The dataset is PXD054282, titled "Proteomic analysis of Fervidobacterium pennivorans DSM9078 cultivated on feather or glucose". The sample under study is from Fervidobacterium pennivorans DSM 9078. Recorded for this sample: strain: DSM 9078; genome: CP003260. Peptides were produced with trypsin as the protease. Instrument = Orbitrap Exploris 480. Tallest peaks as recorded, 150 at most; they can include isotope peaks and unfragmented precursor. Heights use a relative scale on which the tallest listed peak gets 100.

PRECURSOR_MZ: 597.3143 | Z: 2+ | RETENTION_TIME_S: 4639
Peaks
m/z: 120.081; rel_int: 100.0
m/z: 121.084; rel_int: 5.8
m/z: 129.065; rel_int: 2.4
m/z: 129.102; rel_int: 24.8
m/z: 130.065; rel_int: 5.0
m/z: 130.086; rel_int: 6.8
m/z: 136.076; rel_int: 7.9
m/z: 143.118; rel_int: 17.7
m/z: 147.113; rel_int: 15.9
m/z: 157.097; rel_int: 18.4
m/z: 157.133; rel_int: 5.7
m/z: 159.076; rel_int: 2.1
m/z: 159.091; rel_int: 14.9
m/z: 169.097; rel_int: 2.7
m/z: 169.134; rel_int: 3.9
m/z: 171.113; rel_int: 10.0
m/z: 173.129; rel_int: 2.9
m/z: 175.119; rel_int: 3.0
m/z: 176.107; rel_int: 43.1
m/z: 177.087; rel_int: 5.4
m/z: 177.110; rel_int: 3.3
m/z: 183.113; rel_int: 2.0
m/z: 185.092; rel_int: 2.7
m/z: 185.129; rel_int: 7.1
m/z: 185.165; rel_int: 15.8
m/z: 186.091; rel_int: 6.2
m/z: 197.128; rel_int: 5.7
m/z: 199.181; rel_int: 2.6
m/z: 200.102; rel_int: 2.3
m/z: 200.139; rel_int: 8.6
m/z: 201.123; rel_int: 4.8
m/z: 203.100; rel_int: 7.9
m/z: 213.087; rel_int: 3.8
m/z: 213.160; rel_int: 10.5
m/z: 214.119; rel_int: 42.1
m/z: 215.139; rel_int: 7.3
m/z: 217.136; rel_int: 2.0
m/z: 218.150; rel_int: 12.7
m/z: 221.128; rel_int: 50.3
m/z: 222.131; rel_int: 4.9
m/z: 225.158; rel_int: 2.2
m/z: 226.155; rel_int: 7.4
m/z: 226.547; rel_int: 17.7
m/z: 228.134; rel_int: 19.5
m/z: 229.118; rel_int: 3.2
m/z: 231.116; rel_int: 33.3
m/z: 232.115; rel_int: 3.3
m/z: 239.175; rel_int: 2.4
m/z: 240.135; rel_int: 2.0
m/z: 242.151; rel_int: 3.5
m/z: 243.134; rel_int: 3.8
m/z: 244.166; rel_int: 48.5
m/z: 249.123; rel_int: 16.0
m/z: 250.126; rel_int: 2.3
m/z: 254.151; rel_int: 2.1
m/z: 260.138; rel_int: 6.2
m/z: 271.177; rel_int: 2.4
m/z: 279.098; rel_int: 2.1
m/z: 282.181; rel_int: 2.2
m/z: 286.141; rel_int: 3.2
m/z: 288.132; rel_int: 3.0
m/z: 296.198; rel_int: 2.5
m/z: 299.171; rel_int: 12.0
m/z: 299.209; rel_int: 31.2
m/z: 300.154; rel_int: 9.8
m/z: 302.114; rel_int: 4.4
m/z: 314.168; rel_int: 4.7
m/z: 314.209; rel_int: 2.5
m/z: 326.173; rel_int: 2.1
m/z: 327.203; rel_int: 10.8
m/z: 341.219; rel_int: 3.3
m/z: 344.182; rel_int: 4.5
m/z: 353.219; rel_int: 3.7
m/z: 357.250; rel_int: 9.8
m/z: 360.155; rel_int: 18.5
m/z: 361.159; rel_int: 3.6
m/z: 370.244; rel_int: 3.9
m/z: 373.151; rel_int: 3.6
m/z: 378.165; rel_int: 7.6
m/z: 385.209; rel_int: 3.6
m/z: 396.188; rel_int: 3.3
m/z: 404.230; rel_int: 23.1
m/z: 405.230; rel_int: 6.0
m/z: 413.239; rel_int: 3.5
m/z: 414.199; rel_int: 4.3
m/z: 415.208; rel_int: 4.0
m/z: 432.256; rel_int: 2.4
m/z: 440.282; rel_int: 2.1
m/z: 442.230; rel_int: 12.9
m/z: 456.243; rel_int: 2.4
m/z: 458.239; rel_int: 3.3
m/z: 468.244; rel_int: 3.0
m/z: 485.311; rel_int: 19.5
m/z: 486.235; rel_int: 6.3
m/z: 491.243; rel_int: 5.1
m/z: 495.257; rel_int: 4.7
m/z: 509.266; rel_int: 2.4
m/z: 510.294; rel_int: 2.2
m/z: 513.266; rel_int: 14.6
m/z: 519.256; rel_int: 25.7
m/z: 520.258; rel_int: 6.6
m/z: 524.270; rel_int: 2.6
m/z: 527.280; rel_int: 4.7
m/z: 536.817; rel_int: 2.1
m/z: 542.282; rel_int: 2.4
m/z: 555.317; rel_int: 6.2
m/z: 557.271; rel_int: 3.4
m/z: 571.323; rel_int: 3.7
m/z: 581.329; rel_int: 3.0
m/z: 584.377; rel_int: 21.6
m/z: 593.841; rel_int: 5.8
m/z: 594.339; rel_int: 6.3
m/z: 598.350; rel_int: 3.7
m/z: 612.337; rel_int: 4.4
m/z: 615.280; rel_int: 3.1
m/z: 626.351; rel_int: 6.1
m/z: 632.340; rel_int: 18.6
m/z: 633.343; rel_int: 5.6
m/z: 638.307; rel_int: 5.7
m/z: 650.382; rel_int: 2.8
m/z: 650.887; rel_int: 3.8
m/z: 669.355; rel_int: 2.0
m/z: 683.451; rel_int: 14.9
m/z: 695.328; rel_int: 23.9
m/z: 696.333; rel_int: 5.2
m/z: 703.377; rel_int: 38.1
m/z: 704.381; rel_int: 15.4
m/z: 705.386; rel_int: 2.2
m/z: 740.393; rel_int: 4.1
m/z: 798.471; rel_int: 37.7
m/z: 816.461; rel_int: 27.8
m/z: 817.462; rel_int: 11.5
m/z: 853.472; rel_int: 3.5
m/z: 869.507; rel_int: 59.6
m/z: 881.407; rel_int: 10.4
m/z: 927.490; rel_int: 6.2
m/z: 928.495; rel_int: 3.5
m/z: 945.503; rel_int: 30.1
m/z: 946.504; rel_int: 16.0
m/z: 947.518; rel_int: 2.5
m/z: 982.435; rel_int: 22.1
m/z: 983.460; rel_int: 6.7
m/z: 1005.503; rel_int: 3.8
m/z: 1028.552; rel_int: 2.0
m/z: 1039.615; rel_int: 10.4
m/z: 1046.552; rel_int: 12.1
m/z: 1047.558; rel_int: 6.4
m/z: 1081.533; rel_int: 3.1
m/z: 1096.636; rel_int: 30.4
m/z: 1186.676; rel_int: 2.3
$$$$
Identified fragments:
F immonium	120.081
F immonium isotope	121.084
y(1)-18	129.102
y(1)-17	130.086
y(1)	147.113
W immonium	159.091
y(2)-18	200.139
y(2)-17	201.123
y(2)	218.150
a(2)	221.128
a(2) isotope	222.131
b(2)-18	231.116
b(2)	249.123
b(2) isotope	250.126
internal-AID	300.154
internal-ELA	314.168
internal-TEL-18	326.173
internal-TEL	344.182
b(3)-18	360.155
b(3)-18 isotope	361.159
internal-DWA	373.151
b(3)	378.165
y(3)	404.230
y(3) isotope	405.230
internal-LAID	413.239
internal-AIDW	486.235
y(4)	519.256
y(4) isotope	520.258
y(5)	632.340
y(5) isotope	633.343
y(6)	703.377
y(7)	816.461
y(7) isotope	817.462
y(8)-18	927.490
y(8)-18 isotope	928.495
y(8)	945.503
y(8) isotope	946.504
y(9)	1046.552
y(9) isotope	1047.558
Ranked matches:
- FTELAIDWAK: moderate
- FTEIAIDWAK: very weak
The sequence fits with Ile and with Leu.
Neutral mass: 1192.614 Da
Likely interfering peptide: IVTWGFGAMGR [z=2] - y(1) 175.119, b(2) 213.160, b(3) 314.209, y(6) 638.307, y(7) 695.328, b(6) 704.381, y(8) 881.407